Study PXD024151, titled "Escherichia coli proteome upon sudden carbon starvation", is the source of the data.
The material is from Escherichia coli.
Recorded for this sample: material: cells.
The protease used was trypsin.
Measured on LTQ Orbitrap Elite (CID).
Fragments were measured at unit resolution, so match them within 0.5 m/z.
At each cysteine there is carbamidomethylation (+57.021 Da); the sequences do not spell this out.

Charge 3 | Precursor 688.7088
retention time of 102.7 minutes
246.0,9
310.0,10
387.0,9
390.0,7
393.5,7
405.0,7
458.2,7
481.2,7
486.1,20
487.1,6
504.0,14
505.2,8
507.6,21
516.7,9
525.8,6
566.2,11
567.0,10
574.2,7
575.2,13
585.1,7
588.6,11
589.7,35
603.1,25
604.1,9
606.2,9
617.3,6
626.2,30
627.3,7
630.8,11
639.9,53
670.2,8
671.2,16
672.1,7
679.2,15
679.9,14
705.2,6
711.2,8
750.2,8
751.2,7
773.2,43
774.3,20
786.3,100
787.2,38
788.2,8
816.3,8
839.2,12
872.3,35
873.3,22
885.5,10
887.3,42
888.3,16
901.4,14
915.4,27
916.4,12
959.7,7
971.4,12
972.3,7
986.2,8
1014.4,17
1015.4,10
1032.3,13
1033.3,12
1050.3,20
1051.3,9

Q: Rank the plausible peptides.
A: YNSKLPIVVYTPDNVDVK
Match confidence: confident

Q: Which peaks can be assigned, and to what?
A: 246.0 = y2, 393.5 = y7²⁺, 458.2 = b8²⁺, 507.6 = b9²⁺, 525.8 = y9²⁺, 566.2 = y10-H2O²⁺, 574.2 = y5, 575.2 = y10²⁺, 589.7 = b10²⁺, 606.2 = b5, 630.8 = b11-H2O²⁺, 639.9 = b11²⁺, 671.2 = y6-H2O, 672.1 = y6-H2O isotope, 679.2 = b12-H2O²⁺, 786.3 = y7, 787.2 = y7 isotope, 816.3 = b7, 887.3 = y8, 888.3 = y8 isotope, 915.4 = b8, 916.4 = b8 isotope, 1014.4 = b9, 1015.4 = b9 isotope, 1032.3 = y9-H2O, 1050.3 = y9, 1051.3 = y9 isotope